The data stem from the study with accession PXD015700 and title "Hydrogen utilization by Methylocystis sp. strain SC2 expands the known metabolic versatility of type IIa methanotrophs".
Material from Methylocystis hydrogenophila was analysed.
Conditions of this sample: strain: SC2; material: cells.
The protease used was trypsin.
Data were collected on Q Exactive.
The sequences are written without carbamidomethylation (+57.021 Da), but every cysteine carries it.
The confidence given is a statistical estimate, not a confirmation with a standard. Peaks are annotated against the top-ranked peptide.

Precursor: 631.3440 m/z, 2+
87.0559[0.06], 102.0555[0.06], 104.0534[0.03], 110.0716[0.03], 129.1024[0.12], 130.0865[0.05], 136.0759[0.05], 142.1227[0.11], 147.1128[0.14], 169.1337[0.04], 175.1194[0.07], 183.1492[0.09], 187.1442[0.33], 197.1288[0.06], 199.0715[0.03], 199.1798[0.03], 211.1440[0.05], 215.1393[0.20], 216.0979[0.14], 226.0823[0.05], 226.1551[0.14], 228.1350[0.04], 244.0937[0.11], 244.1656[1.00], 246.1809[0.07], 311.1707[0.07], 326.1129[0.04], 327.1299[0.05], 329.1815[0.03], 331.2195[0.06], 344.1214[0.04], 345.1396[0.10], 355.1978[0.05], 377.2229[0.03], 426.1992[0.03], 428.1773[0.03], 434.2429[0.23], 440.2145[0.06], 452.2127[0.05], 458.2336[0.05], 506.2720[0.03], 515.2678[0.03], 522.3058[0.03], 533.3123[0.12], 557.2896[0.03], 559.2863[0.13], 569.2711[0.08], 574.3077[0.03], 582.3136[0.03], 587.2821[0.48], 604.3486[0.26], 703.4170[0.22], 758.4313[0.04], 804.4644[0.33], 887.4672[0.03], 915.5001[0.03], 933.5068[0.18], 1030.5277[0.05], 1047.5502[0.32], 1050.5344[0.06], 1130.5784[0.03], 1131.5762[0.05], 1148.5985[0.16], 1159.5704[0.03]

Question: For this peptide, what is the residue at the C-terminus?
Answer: That is lysine (K).

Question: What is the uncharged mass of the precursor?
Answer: The calculation (m/z − 1.00728) × 2 returns 1260.673 Da.

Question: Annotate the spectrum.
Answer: {"147.1128": "y1", "246.1809": "y2", "377.2229": "y3", "434.2429": "y4", "533.3123": "y5", "604.3486": "y6", "703.4170": "y7", "804.4644": "y8", "933.5068": "y9", "1047.5502": "y10", "1148.5985": "y11", "215.1393": "b2", "329.1815": "b3", "129.1024": "y1-H2O", "130.0865": "y1-NH3", "915.5001": "y9-H2O", "1030.5277": "y10-NH3", "1130.5784": "y11-H2O", "1131.5762": "y11-NH3", "197.1288": "b2-H2O", "311.1707": "b3-H2O", "440.2145": "b4-H2O", "187.1442": "a2", "216.0979": "internal-TN", "226.0823": "internal-NE-H2O", "228.1350": "internal-AVG", "244.0937": "internal-NE", "327.1299": "internal-TNE-H2O", "345.1396": "internal-TNE", "87.0559": "immonium N", "102.0555": "immonium E", "104.0534": "immonium M"}

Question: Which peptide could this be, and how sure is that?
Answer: ITNETVAVGMVK, probability 99%
Probably co-isolated: PLYEHVYLAR (2+), giving y1 175.1194, b2 211.1440, y4 522.3058, y6 758.4313, y7 887.4672, y8 1050.5344